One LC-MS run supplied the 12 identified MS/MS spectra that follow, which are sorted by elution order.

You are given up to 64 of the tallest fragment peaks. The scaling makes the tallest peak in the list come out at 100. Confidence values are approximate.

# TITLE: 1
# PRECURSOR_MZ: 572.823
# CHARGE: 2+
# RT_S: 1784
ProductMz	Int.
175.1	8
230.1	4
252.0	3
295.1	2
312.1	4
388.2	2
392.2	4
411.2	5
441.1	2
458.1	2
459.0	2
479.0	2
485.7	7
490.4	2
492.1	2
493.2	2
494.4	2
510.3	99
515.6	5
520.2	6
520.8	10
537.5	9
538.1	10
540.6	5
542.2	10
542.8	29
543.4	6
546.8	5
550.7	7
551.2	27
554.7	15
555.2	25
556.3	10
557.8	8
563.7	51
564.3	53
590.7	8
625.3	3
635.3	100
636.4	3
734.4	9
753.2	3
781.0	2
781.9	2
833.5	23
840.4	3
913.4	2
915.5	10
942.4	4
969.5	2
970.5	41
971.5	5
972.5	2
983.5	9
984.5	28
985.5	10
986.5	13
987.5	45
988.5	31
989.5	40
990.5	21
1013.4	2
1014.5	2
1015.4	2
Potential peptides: {"(+304.21)-SQDVVHR": "99%"}
Bonds covered: 6 of 6
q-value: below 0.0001
Annotation:
- b3, 635.3
- y4, 510.3
- precursor-H2O++, 564.3
- b6, 970.5
- b5, 833.5
- b4, 734.4
- y1, 175.1
- b2, 520.2
- b6 iso1, 971.5
- y3, 411.2
- b1, 392.2
- y2, 312.1
- b3 iso1, 636.4
- y5, 625.3

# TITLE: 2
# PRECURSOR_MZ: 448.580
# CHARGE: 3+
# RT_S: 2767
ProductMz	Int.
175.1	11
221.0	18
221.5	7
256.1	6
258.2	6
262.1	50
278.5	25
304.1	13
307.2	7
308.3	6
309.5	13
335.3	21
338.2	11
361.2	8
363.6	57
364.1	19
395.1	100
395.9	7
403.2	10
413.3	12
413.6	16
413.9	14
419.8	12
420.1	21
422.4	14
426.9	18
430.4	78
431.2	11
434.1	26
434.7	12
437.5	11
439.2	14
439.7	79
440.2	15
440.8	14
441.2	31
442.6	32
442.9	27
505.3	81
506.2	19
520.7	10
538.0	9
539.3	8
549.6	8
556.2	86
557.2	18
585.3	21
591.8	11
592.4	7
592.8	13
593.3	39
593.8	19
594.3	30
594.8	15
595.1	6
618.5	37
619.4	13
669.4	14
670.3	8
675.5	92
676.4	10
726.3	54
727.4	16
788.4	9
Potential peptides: {"(+304.21)-EALGIDHER": "99%"}
Bonds covered: 7 of 8
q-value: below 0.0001
Annotation:
- b5++, 395.1
- b4, 675.5
- y4, 556.2
- b2, 505.3
- y6++, 363.6
- y6, 726.3
- b3, 618.5
- precursor-H2O+++, 442.6
- y3, 441.2
- y7++, 420.1
- b8++, 585.3
- y5++, 335.3
- b2 iso1, 506.2
- y4 iso1, 557.2
- y6 iso1, 727.4
- y5, 669.4
- b3 iso1, 619.4
- y2, 304.1
- b4++, 338.2
- y1, 175.1
- b7++, 520.7
- b4 iso1, 676.4
- b5, 788.4
- y5 iso1, 670.3
- y4-NH3, 539.3

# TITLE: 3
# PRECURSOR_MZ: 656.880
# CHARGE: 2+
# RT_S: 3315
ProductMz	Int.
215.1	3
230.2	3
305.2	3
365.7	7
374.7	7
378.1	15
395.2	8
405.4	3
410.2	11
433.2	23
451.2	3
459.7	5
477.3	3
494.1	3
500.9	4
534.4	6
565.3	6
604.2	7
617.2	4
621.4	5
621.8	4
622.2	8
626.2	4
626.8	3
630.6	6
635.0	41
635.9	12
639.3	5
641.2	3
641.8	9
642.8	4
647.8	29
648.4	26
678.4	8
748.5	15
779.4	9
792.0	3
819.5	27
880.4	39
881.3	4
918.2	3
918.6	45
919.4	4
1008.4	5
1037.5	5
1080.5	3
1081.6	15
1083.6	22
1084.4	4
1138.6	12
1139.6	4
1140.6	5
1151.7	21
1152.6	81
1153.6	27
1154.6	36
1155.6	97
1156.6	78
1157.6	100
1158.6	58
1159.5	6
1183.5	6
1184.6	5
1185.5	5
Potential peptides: {"(+304.21)-QTTLAVYGR": "99%"}
Bonds covered: 8 of 8
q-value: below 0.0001
Annotation:
- b6, 918.6
- y8, 880.4
- precursor-H2O++, 647.8
- b5, 819.5
- b1, 433.2
- y3-NH3, 378.1
- b7, 1081.6
- b4, 748.5
- b8, 1138.6
- y7, 779.4
- y6, 678.4
- y3, 395.2
- b2, 534.4
- y5, 565.3
- y8 iso1, 881.3
- b8 iso1, 1139.6
- y4-NH3, 477.3
- y2-NH3, 215.1
- a1, 405.4

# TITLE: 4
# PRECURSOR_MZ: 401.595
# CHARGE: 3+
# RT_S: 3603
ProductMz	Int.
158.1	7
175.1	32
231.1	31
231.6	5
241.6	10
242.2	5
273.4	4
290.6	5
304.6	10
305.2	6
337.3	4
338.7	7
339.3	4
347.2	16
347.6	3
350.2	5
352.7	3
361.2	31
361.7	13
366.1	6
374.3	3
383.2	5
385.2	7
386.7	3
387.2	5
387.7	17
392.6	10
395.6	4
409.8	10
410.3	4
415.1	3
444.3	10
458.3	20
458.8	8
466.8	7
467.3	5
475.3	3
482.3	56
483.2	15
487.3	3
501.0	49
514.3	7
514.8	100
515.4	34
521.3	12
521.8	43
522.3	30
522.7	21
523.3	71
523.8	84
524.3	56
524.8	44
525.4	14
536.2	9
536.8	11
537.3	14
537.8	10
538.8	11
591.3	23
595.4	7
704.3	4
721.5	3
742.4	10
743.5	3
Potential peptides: {"(+304.21)-RFIPPLR": "99%"}
Bonds covered: 6 of 6
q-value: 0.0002
Annotation:
- b6++, 514.8
- y4, 482.3
- y1, 175.1
- b3++, 361.2
- b1++, 231.1
- b2-NH3, 591.3
- b5++, 458.3
- y4 iso1, 483.2
- b4++, 409.8
- y4++, 241.6
- y6, 742.4
- b2++, 304.6
- y5, 595.4
- y3, 385.2
- y1-NH3, 158.1
- b3, 721.5
- y6 iso1, 743.5

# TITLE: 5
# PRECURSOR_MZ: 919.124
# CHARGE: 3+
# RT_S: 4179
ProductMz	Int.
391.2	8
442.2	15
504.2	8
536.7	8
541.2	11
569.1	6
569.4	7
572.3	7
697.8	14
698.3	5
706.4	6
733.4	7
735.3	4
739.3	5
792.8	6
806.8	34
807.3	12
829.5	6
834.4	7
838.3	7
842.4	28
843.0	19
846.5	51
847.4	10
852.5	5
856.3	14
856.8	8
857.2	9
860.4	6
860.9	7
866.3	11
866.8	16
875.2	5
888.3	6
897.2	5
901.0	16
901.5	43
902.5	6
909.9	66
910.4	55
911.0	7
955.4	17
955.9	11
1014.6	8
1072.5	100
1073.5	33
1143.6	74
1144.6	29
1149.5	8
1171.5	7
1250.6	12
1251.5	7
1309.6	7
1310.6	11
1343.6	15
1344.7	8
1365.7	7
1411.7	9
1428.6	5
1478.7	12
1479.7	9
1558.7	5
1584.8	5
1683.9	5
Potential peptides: {"(+304.21)-IADELPAEPTAGDVPDQEVEEAR": "90%"}
Bonds covered: 10 of 22
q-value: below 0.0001
Annotation:
- y9, 1072.5
- b8, 1143.6
- b5, 846.5
- y15++, 806.8
- y9 iso1, 1073.5
- b8 iso1, 1144.6
- b14++ or y7-H2O, 842.4
- y18++, 955.4
- y12, 1343.6
- b11-H2O++, 697.8
- b5 iso1, 847.4
- y4, 504.2
- b7, 1014.6
- y9++, 536.7
- y12 iso1, 1344.7
- b4, 733.4
- y10, 1171.5
- b13++, 792.8
- y7, 860.4
- b14, 1683.9
- b13, 1584.8
- b12++, 735.3

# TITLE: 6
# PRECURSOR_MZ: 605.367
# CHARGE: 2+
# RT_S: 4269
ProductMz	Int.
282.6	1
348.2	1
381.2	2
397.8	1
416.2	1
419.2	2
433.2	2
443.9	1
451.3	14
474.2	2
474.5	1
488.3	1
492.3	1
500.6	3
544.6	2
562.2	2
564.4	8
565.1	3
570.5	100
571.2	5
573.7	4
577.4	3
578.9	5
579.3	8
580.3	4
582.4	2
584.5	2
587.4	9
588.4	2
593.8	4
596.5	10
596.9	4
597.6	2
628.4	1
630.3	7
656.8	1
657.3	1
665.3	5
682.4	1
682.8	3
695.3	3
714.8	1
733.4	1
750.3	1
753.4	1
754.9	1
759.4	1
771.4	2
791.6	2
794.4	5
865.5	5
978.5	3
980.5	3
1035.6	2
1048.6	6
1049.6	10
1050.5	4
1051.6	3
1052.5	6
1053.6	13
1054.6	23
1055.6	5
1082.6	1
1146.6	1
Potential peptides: {"(+304.21)-NYLVALGR": "90%"}
Bonds covered: 7 of 7
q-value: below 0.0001
Annotation:
- precursor-H2O++, 596.5
- b2-H2O, 564.4
- b5, 865.5
- b4, 794.4
- b3, 695.3
- b6, 978.5
- b7, 1035.6
- b2, 582.4
- y7, 791.6

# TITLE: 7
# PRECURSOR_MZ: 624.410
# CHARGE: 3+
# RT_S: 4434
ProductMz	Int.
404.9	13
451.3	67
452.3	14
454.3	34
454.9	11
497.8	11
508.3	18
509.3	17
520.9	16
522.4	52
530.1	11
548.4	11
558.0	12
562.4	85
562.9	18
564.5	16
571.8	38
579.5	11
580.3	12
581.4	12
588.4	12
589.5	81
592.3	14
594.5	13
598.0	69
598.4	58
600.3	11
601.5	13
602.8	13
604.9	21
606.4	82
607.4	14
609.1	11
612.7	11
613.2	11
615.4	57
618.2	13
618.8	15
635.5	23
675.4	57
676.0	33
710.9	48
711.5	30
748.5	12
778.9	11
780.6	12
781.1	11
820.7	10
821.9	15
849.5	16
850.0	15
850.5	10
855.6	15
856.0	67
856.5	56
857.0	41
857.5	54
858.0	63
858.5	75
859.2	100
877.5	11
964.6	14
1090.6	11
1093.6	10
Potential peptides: {"(+304.21)-K(+304.21)AVSELLAK(+304.21)": "99%"}
Bonds covered: 7 of 8
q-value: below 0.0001
Annotation:
- b5++, 562.4
- y1, 451.3
- b7++, 675.4
- y2, 522.4
- b8++, 710.9
- b3++, 454.3
- y3, 635.5
- y6, 964.6
- y1 iso1, 452.3
- b2++, 404.9
- y4, 748.5
- a2, 780.6
- y5, 877.5
- b4++, 497.8

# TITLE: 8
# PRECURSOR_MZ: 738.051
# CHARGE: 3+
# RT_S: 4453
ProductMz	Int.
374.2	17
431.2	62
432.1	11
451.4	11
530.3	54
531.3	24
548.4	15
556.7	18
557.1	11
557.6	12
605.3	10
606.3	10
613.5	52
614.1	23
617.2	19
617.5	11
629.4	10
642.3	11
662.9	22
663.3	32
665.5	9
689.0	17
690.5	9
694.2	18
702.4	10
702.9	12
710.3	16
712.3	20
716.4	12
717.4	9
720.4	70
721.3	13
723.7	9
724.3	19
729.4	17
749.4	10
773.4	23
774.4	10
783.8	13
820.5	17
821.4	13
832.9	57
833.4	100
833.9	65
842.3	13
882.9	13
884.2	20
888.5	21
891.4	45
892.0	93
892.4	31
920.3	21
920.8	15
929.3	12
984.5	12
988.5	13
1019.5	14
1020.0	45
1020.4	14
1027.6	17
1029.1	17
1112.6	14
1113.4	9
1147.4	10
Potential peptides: {"(+304.21)-DLYASEEIVDGSVVGQAR": "90%"}
Bonds covered: 11 of 17
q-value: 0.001
Annotation:
- b10++, 720.4
- y4, 431.2
- b13-H2O++, 832.9
- y5, 530.3
- b8++, 613.5
- b14++, 891.4
- b17++, 1020.0
- b9++, 663.3
- y5 iso1, 531.3
- y8, 773.4
- y9, 888.5
- b15++, 920.3
- y3, 374.2
- b7, 1112.6
- y7, 716.4
- y4 iso1, 432.1
- y6, 629.4
- b4-H2O or b11++, 749.4
- y8 iso1, 774.4
- y14++, 723.7

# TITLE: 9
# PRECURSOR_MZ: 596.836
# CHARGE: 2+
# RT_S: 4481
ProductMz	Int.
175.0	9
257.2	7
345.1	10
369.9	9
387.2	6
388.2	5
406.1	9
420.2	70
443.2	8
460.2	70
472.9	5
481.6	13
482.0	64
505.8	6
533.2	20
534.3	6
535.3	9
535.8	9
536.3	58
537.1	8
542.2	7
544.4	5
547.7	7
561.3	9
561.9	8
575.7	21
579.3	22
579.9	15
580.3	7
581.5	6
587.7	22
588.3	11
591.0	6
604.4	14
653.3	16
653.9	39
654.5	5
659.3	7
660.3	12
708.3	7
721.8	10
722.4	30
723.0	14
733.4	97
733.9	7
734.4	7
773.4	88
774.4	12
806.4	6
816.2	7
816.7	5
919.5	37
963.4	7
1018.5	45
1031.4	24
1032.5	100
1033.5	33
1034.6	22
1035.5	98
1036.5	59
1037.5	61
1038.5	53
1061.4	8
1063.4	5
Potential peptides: {"(+304.21)-DLAEWVR": "99%"}
Bonds covered: 6 of 6
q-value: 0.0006
Annotation:
- b4, 733.4
- y6, 773.4
- b1, 420.2
- y3, 460.2
- b6, 1018.5
- b5, 919.5
- precursor-H2O++, 587.7
- b2, 533.2
- b3, 604.4
- y5, 660.3
- y6 iso1, 774.4
- y1, 175.0
- y3-NH3, 443.2
- y2-NH3, 257.2
- y6++, 387.2
- b2 iso1, 534.3

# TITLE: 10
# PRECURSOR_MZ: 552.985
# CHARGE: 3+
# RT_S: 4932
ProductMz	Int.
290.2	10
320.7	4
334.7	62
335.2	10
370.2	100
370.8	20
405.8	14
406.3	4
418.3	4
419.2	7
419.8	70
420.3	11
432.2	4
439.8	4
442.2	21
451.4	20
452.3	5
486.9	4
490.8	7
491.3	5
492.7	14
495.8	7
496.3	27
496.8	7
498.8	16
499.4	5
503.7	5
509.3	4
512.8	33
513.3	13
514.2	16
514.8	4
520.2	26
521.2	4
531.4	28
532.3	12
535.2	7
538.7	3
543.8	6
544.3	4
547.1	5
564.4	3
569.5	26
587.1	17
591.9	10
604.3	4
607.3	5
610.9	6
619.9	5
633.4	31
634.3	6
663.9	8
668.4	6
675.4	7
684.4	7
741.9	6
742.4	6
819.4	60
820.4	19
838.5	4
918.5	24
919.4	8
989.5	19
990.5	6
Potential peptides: {"(+304.21)-LLHAVWLTEDR": "99%"}
Bonds covered: 10 of 10
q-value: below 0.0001
Annotation:
- b4++, 370.2
- b5++, 419.8
- b3++, 334.7
- y6, 819.4
- b6++, 512.8
- y5, 633.4
- b2, 531.4
- y4, 520.2
- b7++, 569.5
- y7, 918.5
- y6 iso1, 820.4
- y8, 989.5
- b2 iso1, 532.3
- y2, 290.2
- y7 iso1, 919.4
- b9++, 684.4
- y3, 419.2
- b3, 668.4
- b10++, 741.9
- y5 iso1, 634.3
- y8 iso1, 990.5
- b8++, 619.9
- b5, 838.5
- b1, 418.3
- y4 iso1, 521.2

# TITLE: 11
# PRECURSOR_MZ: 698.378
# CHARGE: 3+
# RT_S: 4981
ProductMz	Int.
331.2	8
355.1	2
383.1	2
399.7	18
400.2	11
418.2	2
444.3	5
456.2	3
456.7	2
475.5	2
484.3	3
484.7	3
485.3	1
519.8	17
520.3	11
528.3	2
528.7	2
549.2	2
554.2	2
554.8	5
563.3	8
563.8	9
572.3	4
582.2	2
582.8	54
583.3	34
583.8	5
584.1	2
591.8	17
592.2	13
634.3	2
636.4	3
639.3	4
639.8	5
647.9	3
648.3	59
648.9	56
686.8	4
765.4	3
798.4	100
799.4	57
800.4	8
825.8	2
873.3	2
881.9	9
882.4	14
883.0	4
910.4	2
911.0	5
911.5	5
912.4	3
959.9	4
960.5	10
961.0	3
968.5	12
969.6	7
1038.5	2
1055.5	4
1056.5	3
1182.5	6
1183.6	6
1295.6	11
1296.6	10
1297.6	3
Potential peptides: {"(+304.21)-LFAESDASGLPEQIGVR": "99%"}
Bonds covered: 12 of 16
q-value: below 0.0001
Annotation:
- y7, 798.4
- b10++, 648.3
- y7 iso1, 799.4
- b9-H2O++, 582.8
- y7++, 399.7
- b9++, 591.8
- b14++, 882.4
- y9, 968.5
- b10, 1295.6
- b16++, 960.5
- b10 iso1, 1296.6
- b8++, 563.3
- y3, 331.2
- y9 iso1, 969.6
- b9, 1182.5
- b9 iso1, 1183.6
- y4, 444.3
- y8, 911.5
- b10-H2O++, 639.3
- y10, 1055.5
- y5, 572.3
- y8++, 456.2
- b4, 765.4
- b3, 636.4
- y9++, 484.7
- y10 iso1, 1056.5
- y8 iso1, 912.4
- y10++, 528.3
- b7, 1038.5
- b1, 418.2
- b15++, 910.4

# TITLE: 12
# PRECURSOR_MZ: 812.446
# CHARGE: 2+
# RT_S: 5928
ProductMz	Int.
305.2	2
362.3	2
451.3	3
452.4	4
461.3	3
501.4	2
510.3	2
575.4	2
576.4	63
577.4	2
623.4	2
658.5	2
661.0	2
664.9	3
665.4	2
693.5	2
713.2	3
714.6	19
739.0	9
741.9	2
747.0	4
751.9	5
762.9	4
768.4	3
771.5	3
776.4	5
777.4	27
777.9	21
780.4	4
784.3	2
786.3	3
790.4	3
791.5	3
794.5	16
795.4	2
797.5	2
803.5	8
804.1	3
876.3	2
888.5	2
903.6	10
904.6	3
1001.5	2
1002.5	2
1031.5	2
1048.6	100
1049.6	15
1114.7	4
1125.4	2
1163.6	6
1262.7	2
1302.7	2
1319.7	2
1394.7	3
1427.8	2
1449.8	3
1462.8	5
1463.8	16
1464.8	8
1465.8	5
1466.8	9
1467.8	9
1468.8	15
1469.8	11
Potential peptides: {"(+304.21)-GVDPTNLLGMFR": "99%"}
Bonds covered: 8 of 11
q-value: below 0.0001
Annotation:
- y9, 1048.6
- b3, 576.4
- y9 iso1, 1049.6
- precursor-H2O++, 803.5
- y10, 1163.6
- b8, 1114.7
- b2, 461.3
- b11, 1449.8
- b3 iso1, 577.4
- b7, 1001.5
- y9-NH3, 1031.5
- y4, 510.3
- b1, 362.3
- b10, 1302.7
- y5, 623.4
- b6, 888.5
- b7 iso1, 1002.5
- y2-NH3, 305.2

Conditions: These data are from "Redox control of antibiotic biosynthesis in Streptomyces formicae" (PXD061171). Sample organism: Streptomyces formicae. Recorded for this sample: material: whole-cell biomass; medium: SFM agar; time: 5 days growth. Enzyme used for proteolysis: trypsin. Acquisition details: instrument Orbitrap Eclipse, fragmentation CID. Fragments were measured at unit resolution, so match them within 0.5 m/z.